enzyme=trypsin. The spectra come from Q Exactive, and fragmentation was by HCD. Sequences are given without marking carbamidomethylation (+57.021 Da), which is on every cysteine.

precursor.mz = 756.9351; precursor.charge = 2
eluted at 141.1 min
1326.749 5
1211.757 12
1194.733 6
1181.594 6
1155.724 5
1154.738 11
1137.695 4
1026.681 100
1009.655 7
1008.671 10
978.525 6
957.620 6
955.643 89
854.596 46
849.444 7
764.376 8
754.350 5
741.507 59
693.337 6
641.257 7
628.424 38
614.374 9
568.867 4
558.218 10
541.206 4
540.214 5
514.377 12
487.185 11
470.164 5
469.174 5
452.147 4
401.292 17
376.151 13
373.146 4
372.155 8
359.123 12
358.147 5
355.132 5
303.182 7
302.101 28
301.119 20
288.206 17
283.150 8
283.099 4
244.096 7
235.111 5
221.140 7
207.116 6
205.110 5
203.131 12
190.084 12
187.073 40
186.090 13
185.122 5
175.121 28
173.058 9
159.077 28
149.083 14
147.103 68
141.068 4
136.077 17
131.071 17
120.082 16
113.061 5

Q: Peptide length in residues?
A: The peptide is 14 residues long.

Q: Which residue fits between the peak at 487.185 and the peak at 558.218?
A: Peak-to-peak difference 71.033; matches alanine (A), residue mass 71.037.

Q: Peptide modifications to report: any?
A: No reportable modification.

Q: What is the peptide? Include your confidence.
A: DADGQATLLNLLLR
ID confidence: 0.99

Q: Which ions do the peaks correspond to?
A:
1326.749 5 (unknown)
1211.757 12 (y11)
1194.733 6 (y11-17)
1181.594 6 (unknown)
1155.724 5 (unknown)
1154.738 11 (y10)
1137.695 4 (unknown)
1026.681 100 (y9)
1009.655 7 (y9-17)
1008.671 10 (y9-18)
978.525 6 (unknown)
957.620 6 (unknown)
955.643 89 (y8)
854.596 46 (y7)
849.444 7 (unknown)
764.376 8 (unknown)
754.350 5 (b8-18)
741.507 59 (y6)
693.337 6 (unknown)
641.257 7 (b7-18)
628.424 38 (y5)
614.374 9 (unknown)
568.867 4 (y10-18^2)
558.218 10 (b6)
541.206 4 (unknown)
540.214 5 (b6-18)
514.377 12 (y4)
487.185 11 (b5)
470.164 5 (unknown)
469.174 5 (b5-18)
452.147 4 (unknown)
401.292 17 (y3)
376.151 13 (unknown)
373.146 4 (unknown)
372.155 8 (internal ADGQ)
359.123 12 (b4)
358.147 5 (unknown)
355.132 5 (unknown)
303.182 7 (unknown)
302.101 28 (b3)
301.119 20 (internal DGQ)
288.206 17 (y2)
283.150 8 (unknown)
283.099 4 (unknown)
244.096 7 (internal ADG)
235.111 5 (unknown)
221.140 7 (unknown)
207.116 6 (unknown)
205.110 5 (unknown)
203.131 12 (unknown)
190.084 12 (unknown)
187.073 40 (b2)
186.090 13 (internal GQ)
185.122 5 (unknown)
175.121 28 (y1)
173.058 9 (internal DG)
159.077 28 (a2)
149.083 14 (unknown)
147.103 68 (unknown)
141.068 4 (unknown)
136.077 17 (unknown)
131.071 17 (unknown)
120.082 16 (unknown)
113.061 5 (unknown)

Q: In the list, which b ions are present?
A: b2, b3, b4, b5 and b6.

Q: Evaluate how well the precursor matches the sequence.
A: Computed m/z 756.9227, giving +16.4 ppm error.

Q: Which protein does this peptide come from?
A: 26S proteasome non-ATPase regulatory subunit 3 (PSMD3, O43242), residues 243 to 256.